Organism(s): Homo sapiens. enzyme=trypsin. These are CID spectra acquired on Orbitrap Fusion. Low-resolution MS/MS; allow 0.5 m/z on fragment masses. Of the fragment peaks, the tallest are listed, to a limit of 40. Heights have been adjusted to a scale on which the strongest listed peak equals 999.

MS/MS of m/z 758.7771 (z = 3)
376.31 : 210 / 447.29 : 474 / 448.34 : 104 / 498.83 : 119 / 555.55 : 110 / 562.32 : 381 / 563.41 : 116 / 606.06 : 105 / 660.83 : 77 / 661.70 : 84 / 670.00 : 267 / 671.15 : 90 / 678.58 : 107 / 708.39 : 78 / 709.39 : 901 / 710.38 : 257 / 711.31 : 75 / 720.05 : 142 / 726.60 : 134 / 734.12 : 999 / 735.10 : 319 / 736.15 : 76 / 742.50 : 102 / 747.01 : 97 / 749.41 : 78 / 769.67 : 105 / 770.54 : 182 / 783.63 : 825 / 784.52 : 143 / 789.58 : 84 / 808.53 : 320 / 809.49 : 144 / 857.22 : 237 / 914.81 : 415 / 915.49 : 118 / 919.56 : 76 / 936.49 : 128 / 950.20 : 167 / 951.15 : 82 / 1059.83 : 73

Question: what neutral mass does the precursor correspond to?
2273.309 Da, where the mass equals 3 times (m/z − 1.00728).

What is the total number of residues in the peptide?
Its length is 16 residues.

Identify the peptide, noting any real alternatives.
1. (tmt)-RALTVPELTQQVFDAK(tmt)	very high, 99%

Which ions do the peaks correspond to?
  376.31 y1
  447.29 y2
  448.34 y2 isotope
  498.83 b7 2+
  555.55 b8 2+
  562.32 y3
  563.41 y3 isotope
  606.06 b9 2+
  660.83 b10-H2O 2+
  670.00 b10 2+
  709.39 y4
  710.38 y4 isotope
  734.12 b11 2+
  742.50 a5
  770.54 b5
  783.63 b12 2+
  808.53 y5
  809.49 y5 isotope
  857.22 b13 2+
  914.81 b14 2+
  919.56 y6-NH3
  936.49 y6
  950.20 b15 2+

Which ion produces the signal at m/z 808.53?
The ion y5 accounts for m/z 808.53: the last 5 residues (VFDAK), charge 1+.

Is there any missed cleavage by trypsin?
Yes: after R1 (1 in all).

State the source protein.
Tubulin beta chain (TUBB, P07437), residues 282 to 297.